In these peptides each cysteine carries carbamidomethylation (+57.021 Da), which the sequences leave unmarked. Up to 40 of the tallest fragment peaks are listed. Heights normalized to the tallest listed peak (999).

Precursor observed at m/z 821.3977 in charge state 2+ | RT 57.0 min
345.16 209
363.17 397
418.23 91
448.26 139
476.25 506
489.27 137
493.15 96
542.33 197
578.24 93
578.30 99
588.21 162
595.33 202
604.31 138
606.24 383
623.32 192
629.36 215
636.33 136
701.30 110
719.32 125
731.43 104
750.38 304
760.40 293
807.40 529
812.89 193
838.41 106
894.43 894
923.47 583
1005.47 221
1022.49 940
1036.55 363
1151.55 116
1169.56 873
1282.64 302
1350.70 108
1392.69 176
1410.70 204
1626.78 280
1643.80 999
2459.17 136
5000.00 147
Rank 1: CMSNLIYMSPAVQK
How sure: 99%
Mods: only the fixed ones
Elemental formula: C70H116N18O21S3
Calculated mass: 1640.7725 Da
Precursor mass error: +5.1 ppm
Intensity explained: 23%
Neutral mass: 1640.781 Da
Peak annotations:
345.16 209 ?
363.17 397 ?
418.23 91 ?
448.26 139 ?
476.25 506 ?
489.27 137 ?
493.15 96 b4
542.33 197 y5
578.24 93 a5
578.30 99 ?
588.21 162 ?
595.33 202 ?
604.31 138 ?
606.24 383 b5
623.32 192 ?
629.36 215 y6
636.33 136 ?
701.30 110 ?
719.32 125 b6
731.43 104 ?
750.38 304 ?
760.40 293 y7
807.40 529 ?
812.89 193 prec-NH3^2+
838.41 106 ?
894.43 894 ?
923.47 583 y8
1005.47 221 ?
1022.49 940 ?
1036.55 363 y9
1151.55 116 ?
1169.56 873 ?
1282.64 302 ?
1350.70 108 y12
1392.69 176 ?
1410.70 204 ?
1626.78 280 ?
1643.80 999 ?
2459.17 136 ?
5000.00 147 ?

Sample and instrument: The origin of the sample is Adineta vaga. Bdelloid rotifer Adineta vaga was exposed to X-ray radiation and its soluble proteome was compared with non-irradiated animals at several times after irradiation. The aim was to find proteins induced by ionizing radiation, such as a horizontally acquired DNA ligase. Recorded for this sample: material: whole animal soluble protein extract. Enzymatic digestion was performed using trypsin. Source instrument: timsTOF Pro.